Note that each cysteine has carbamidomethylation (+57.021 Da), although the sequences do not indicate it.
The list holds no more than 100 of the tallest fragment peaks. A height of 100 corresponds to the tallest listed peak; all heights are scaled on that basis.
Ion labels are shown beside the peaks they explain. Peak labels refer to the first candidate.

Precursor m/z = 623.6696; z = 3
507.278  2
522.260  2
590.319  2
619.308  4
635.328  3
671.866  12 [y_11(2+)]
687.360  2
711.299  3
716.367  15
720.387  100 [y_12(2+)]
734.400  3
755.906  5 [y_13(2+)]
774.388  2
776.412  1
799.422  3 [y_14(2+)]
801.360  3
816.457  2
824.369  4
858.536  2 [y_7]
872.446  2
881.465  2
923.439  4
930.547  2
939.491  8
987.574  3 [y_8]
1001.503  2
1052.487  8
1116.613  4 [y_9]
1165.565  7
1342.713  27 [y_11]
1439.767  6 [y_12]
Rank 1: ATVSAPPEEEEIVELKK (probable)
Molecular formula: C82H137N19O30 | Matched intensity: 66% | Bond coverage: 7 of 16 | Observed mass: 1867.987 Da | Cleavage: one end was not made by the enzyme | Residues the ladder does not order: A1-V3, P7-E8, E11-K17

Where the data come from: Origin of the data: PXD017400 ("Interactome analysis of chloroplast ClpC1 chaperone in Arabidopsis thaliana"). In terms of species, the sample is from Arabidopsis thaliana. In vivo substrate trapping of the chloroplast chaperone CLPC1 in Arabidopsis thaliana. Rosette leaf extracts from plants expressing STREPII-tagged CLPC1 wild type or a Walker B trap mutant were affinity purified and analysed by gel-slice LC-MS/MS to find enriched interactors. Sample conditions: material: rosette leaf, StrepTactin affinity eluate. Digestion was done with trypsin. Measurements were performed with Q Exactive as the instrument.